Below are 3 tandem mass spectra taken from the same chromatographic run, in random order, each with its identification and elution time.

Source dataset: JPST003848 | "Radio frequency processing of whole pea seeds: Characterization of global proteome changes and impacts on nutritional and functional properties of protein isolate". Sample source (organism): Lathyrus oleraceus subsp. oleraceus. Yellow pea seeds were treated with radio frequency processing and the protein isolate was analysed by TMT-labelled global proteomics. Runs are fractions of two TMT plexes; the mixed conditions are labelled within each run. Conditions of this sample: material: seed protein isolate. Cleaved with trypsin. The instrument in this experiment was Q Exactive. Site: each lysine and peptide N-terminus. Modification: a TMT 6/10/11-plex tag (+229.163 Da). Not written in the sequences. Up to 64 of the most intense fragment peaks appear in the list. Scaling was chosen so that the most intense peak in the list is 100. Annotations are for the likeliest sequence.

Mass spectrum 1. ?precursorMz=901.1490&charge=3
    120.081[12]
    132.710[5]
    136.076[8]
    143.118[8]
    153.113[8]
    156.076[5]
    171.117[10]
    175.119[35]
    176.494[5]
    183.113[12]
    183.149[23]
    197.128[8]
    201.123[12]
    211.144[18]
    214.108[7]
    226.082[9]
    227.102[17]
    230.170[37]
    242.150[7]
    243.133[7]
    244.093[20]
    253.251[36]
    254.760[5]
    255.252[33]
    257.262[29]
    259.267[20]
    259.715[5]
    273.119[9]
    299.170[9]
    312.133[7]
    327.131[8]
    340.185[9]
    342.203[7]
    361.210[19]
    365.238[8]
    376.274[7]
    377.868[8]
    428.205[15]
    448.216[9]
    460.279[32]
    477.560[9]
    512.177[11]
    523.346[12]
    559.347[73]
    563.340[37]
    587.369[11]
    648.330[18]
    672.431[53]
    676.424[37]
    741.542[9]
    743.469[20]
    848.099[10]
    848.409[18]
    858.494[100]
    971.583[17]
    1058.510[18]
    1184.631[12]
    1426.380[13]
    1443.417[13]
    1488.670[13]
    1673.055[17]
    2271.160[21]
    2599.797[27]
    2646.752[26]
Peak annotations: 175.119 y1 +R, 448.216 y4 +GTD, 648.330 y6 +SI, 848.409 y8 +AE, 361.210 b1 +M, 460.279 b2 +V, 559.347 b3 +V, 672.431 b4 +I, 743.469 b5 +A, 858.494 b6 +D, 971.583 b7 +I, 273.119 y2-NH3, 1058.510 y10-NH3, 299.170 GIQ internal, 230.170 tag ion
Sequence: MVVIADIQDELGIQVAESIGTDR [high, 99%]
RT: 96.0 min

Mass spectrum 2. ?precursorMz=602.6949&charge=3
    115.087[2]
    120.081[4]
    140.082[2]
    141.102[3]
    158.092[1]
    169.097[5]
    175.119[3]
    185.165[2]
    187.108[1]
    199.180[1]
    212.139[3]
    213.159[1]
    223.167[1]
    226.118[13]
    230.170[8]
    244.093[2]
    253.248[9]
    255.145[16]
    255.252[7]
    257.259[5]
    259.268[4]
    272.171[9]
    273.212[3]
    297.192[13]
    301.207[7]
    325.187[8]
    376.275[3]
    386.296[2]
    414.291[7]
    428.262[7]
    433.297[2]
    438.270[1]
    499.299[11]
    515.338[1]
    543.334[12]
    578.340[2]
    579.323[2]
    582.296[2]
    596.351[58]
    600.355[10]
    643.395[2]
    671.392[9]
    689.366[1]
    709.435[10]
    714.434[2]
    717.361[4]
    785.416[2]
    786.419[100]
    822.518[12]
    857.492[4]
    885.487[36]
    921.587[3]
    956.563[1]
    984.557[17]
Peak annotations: 175.119 y1 +R, 272.171 y2 +P, 428.262 y4 +GV, 499.299 y5 +A, 596.351 y6 +P, 709.435 y7 +I, 822.518 y8 +I, 921.587 y9 +V, 301.207 b1 +A, 414.291 b2 +L, 543.334 b3 +E, 600.355 b4 +G, 671.392 b5 +A, 786.419 b6 +D, 885.487 b7 +V, 984.557 b8 +V, 158.092 y1-NH3, 255.145 y2-NH3, 579.323 y6-NH3, 273.212 a1, 386.296 a2, 515.338 a3, 643.395 a5, 857.492 a7, 956.563 a8, 141.102 PA-CO internal, 169.097 PA internal, 185.165 VI-CO internal, 213.159 VI internal, 226.118 PAG internal, 244.093 GAD internal, 325.187 PAGV internal, 230.170 tag ion
Sequence: ALEGADVVIIPAGVPR [high, 99%]
RT: 70.2 min

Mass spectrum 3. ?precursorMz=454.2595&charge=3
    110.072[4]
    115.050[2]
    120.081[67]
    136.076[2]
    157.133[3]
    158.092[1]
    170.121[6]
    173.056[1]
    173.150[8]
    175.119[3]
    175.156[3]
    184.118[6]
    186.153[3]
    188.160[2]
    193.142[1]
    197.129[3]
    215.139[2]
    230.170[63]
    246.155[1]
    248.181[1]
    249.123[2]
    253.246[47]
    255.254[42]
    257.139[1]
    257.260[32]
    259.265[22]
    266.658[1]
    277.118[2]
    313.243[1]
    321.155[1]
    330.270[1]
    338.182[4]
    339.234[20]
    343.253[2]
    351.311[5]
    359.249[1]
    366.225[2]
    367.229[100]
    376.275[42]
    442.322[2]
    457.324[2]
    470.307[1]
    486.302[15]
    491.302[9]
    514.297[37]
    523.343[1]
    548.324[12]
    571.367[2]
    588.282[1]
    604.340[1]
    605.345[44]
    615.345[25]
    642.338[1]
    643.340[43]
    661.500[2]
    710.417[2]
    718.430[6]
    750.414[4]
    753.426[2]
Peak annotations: 376.275 y1 +K, 491.302 y2 +D, 246.155 y2^2+, 548.324 y3 +G, 605.345 y4 +G, 718.430 y5 +I, 367.229 b1 +H, 184.118 b1^2+, 514.297 b2 +F, 643.340 b3 +E, 359.249 y1-NH3, 339.234 a1, 486.302 a2, 615.345 a3, 115.050 GG internal, 173.056 GD internal, 249.123 FE-CO internal, 277.118 FE internal, 110.072 imm H, 120.081 imm F, 230.170 tag ion
Sequence: HFEIGGDK [high, 99%]
RT: 36.6 min